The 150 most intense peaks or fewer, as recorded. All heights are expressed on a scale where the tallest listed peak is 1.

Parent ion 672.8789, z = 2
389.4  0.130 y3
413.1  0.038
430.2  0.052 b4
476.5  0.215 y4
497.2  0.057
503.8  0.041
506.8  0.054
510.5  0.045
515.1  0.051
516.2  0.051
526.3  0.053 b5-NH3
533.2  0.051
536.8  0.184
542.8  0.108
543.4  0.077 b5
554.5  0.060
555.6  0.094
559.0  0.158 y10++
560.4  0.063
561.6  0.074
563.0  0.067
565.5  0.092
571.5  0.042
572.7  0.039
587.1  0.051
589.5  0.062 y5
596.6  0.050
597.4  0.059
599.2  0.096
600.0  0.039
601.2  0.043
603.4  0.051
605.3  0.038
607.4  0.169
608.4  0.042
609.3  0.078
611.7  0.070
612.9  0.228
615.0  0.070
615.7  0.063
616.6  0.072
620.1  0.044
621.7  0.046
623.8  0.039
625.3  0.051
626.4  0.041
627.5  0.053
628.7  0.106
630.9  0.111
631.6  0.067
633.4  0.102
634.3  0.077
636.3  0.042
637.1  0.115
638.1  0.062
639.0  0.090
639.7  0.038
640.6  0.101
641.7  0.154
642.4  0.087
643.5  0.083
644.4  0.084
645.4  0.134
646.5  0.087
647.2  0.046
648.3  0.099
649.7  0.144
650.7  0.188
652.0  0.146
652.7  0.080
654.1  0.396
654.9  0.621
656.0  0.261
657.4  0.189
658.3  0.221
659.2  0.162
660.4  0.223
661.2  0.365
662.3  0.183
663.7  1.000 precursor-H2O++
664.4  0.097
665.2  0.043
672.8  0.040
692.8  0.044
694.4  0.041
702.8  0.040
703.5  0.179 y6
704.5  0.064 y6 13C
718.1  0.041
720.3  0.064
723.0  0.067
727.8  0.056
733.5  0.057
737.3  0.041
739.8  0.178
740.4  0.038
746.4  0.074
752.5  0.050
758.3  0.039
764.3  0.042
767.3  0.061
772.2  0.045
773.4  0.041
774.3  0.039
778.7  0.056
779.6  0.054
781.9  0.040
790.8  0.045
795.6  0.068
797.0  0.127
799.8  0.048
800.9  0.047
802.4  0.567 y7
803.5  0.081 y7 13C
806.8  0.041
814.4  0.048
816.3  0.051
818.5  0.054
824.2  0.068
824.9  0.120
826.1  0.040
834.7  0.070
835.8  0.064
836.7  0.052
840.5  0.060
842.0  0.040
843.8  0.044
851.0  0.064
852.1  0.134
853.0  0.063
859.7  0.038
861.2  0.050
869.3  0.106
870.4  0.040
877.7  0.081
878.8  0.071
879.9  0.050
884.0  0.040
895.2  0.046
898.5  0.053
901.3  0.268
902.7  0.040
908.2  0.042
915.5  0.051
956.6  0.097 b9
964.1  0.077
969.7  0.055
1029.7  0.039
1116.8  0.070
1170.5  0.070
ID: IDSNIVNLSTIR
Confidence in the match: confident, 99%
Mods: none | Formula: C57H101N17O20 | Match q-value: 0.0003 | Stretches of unproven order: I1-D2, S3-N4, T10-R12

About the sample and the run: Species in the dataset: Bathymodiolus thermophilus and Bathymodiolus azoricus. Sample details: material: gill tissue. Enzyme: trypsin. Fragments were measured at unit resolution, so match them within 0.5 m/z.